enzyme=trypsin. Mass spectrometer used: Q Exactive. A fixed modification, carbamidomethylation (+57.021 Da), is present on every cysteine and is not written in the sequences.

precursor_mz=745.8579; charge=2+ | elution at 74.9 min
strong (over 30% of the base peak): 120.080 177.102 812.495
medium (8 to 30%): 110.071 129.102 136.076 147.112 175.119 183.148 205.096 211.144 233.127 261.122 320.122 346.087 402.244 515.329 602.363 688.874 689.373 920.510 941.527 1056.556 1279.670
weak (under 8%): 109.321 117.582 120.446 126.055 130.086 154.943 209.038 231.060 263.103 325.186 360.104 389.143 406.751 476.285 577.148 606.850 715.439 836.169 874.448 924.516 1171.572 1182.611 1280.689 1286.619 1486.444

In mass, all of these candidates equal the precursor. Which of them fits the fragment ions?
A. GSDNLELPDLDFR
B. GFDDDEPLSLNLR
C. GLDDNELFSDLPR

GFDDDEPLSLNLR (B). In terms of matched b and y ions, the counts are 1 for A, 13 for B and 1 for C.

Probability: 99%
Fragment annotation: y1 at 175.119, y3 at 402.244, y4 at 515.329, y5 at 602.363, y6 at 715.439, y7 at 812.495, y7++ at 406.751, y8 at 941.527, y9 at 1056.556, y10 at 1171.572, y11 at 1286.619, b2 at 205.096, b3 at 320.122, y8-NH3 at 924.516, a2 at 177.102, PL-CO internal at 183.148, PL internal at 211.144, DD internal at 231.060, FD internal at 263.103, DDD internal at 346.087, DDE internal at 360.104, F immonium at 120.080